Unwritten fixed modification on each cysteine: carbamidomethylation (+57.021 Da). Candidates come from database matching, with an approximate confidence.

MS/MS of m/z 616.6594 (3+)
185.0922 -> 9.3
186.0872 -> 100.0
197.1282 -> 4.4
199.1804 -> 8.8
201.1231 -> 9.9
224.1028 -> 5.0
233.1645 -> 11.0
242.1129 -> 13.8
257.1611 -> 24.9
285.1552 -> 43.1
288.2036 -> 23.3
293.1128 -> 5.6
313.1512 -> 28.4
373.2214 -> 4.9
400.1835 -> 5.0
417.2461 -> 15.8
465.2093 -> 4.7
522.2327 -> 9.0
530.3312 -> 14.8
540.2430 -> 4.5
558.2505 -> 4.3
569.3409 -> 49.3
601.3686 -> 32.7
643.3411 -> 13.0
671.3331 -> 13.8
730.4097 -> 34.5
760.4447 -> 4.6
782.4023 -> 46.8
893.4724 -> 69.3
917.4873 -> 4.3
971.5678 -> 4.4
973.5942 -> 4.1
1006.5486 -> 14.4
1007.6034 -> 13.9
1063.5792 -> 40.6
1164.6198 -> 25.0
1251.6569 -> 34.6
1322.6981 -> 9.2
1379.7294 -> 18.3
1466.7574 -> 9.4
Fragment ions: 288.20 (y2), 417.25 (y3), 530.33 (y4), 601.37 (y5), 730.41 (y6), 893.47 (y7), 1006.55 (y8), 1063.58 (y9), 1164.62 (y10), 1251.66 (y11), 1322.70 (y12), 1379.73 (y13), 1466.76 (y14), 782.40 (y15^2), 186.09 (b2), 285.16 (b3), 257.16 (a3), 185.09 (int PS), 197.13 (int VP), 224.10 (int PSG-H2O), 242.11 (int PSG), 293.11 (int YE), 313.15 (int PSGA), 400.18 (int PSGAS)
ID: (carb)-AAVPSGASTGIYEALELR
How sure: 99%
Modified residues: carbamylation on the N-terminus | Formula: C80H130N22O28 | Calculated mass: 1846.9425 Da | Precursor mass error: +7.5 ppm | Share of listed intensity explained: 79% | Bond coverage: 15 of 17 | Neutral mass: 1846.956 Da

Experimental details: The sample was prepared from Homo sapiens. Sample details: material: cell lysate tryptic digest; method: 1D RP UHPLC-MS/MS, 180 min gradient. Protein cleavage by trypsin. The method of fragmentation was HCD.